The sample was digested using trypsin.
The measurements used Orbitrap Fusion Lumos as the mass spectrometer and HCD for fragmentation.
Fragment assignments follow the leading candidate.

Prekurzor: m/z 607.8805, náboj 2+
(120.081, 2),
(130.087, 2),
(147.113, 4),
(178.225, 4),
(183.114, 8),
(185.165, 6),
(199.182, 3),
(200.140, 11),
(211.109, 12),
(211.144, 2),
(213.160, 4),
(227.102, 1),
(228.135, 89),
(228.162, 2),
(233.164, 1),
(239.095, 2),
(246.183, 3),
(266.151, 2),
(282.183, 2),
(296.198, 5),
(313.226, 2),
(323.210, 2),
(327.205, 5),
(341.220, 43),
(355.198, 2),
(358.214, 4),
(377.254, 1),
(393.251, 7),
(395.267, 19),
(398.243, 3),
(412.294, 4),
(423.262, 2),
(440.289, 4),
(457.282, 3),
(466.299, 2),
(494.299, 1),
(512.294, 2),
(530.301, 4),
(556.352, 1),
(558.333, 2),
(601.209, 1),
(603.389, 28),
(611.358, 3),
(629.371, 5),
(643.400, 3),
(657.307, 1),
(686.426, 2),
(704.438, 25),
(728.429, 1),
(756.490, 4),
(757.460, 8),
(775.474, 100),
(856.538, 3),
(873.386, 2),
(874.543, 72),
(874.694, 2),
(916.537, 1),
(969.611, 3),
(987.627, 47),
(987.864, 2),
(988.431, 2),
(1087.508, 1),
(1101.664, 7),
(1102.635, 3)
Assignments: immonium F (120.081) | y(1)-NH3 (130.087) | y(1) (147.113) | internal-LV-CO (185.165) | a(2) (200.140) | b(2)-NH3 (211.109) | internal-PL (211.144) | internal-LV (213.160) | b(2) (228.135) | y(2) (246.183) | a(3) (313.226) | b(3)-H2O (323.210) | internal-NLV (327.205) | b(3) (341.220) | internal-PLF (358.214) | y(3) (393.251) | internal-NLVA (398.243) | a(4) (412.294) | b(4)-NH3 (423.262) | b(4) (440.289) | internal-PLFV (457.282) | b(5)-NH3 (494.299) | y(5) (603.389) | y(6)-H2O (686.426) | y(6) (704.438) | y(7)-H2O (757.460) | y(7) (775.474) | y(8)-H2O (856.538) | y(8) (874.543) | y(9)-H2O (969.611) | y(9) (987.627) | y(10) (1101.664)
Best match: LNLVATPLFVK (secure, 99%)
Formula: C59H99N13O14; Backbone bonds with an ion: 9 of 10; Residues the ladder does not order: P7-L8